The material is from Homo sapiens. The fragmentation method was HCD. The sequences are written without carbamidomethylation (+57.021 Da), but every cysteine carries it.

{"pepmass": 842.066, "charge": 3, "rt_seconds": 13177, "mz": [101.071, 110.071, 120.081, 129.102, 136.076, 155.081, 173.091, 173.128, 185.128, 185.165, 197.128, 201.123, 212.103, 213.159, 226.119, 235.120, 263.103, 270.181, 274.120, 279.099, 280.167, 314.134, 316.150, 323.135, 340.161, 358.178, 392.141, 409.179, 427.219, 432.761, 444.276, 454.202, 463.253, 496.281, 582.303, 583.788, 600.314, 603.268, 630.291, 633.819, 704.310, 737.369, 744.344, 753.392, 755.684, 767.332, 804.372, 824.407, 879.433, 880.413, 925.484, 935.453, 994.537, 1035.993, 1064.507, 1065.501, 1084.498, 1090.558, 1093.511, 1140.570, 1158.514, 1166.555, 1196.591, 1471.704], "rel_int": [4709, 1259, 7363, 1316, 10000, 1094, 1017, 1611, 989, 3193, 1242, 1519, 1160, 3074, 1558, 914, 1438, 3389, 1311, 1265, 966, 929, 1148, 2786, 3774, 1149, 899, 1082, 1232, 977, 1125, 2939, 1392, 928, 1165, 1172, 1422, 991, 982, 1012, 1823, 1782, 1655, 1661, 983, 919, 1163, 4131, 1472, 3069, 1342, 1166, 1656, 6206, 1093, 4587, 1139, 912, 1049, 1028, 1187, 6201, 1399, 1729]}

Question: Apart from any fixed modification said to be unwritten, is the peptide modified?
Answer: No modification to report.

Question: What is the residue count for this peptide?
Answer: Length: 22 residues.

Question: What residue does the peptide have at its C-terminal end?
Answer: Phenylalanine, i.e. F.

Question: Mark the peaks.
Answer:
463.25 y(4)
600.31 y(5) +H
737.37 y(6) +H
1065.50 y(9) +DNV
1166.56 y(10) +T
583.79 y(10)++
879.43 y(15)++
1035.99 y(18)++ +PTD
212.10 b(2) +NP
340.16 b(3) +Q
454.20 b(4) +N
767.33 b(7) +PTD
880.41 b(8) +L
1158.51 b(10) +YD
582.30 y(5)-H2O
1084.50 y(19)-NH3++
323.14 b(3)-NH3
173.13 int. TV-CO
201.12 int. TV
226.12 int. PQ
235.12 int. HP
279.10 int. YD
314.13 int. PTD
316.15 int. DTV
427.22 int. PTDL
101.07 immonium Q
110.07 immonium H
120.08 immonium F
136.08 immonium Y

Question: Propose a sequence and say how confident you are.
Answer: NPQNPTDLYDTVTDNVHHPSLF
Certainty: firm, 99%

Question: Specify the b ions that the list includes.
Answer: b2, b3, b4, b7, b8 and b10.

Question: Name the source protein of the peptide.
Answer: Protein mono-ADP-ribosyltransferase PARP14 (PARP14, Q460N5), residues 1762 to 1783.

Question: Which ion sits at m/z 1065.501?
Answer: Identity of m/z 1065.501: y(9) - the last 9 residues (DNVHHPSLF), charge 1+.

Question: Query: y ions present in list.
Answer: y4, y5, y6, y9, y10, y15 and y18.